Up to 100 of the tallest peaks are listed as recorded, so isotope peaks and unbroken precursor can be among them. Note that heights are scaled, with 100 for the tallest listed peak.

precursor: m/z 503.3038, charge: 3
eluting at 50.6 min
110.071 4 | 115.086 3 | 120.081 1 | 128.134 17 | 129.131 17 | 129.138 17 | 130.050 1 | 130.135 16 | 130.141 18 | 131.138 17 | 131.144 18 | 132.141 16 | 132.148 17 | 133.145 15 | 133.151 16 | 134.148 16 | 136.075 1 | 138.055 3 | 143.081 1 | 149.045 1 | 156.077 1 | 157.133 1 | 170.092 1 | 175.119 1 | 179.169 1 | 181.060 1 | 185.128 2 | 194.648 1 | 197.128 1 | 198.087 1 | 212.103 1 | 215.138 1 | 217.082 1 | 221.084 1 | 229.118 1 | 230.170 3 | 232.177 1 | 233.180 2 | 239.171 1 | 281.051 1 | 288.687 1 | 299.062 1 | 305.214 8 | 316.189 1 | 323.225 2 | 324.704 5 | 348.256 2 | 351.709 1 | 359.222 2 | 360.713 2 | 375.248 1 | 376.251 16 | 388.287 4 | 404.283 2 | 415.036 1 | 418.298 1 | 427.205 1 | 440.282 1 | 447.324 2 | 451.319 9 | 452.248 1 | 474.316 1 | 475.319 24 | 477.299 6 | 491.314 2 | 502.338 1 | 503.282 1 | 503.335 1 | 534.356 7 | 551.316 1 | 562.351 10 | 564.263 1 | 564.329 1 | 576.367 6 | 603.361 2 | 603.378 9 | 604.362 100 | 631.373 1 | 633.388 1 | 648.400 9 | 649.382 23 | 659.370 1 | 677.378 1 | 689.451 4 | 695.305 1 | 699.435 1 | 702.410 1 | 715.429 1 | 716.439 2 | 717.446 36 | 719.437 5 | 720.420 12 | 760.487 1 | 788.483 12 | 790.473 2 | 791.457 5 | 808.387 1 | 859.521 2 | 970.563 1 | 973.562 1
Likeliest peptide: (+304.21)-AVELAAN(-17.03)TK(+304.21)
Assignment confidence: favoured, 75%
Alternatives: another sequence or form [outside chance, 25%]
Neutral mass: 1506.890 Da
Peak assignments: internal AA-CO (115.09), tag reporter (128.13), tag reporter (129.13), tag reporter (129.14), tag reporter (130.14), tag reporter (130.14), tag reporter (131.14), tag reporter (131.14), tag reporter (132.14), tag reporter (132.15), tag reporter (133.15), tag reporter (133.15), tag reporter (134.15), internal AA (143.08), internal LA-CO (157.13), internal LA (185.13), internal VE (229.12), cleaved tag (305.21), y3-H2O(2+) (316.19), a1 (348.26), y4-H2O(2+) (351.71), y4(2+) (360.71), b1 (376.25), a2 (447.32), y1 (451.32), b2 (475.32), y2-H2O (534.36), a3 (576.37), b3 (604.36), y3-H2O (631.37), y3 (649.38), a4 (689.45), b4-H2O (699.44), y4-H2O (702.41), b4 (717.45), y4 (720.42), a5 (760.49), b5 (788.48), y5 (791.46), b6 (859.52)

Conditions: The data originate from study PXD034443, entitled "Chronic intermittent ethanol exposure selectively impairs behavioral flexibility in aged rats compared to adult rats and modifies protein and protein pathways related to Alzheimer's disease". Sample organism: Rattus norvegicus. Recorded for this sample: material: hippocampus; time: aged (70 weeks old at start); tmt mix: ethanol gavage and water gavage rats; fraction: 17. Cleaved with trypsin. What were the spectra measured on? Q Exactive HF.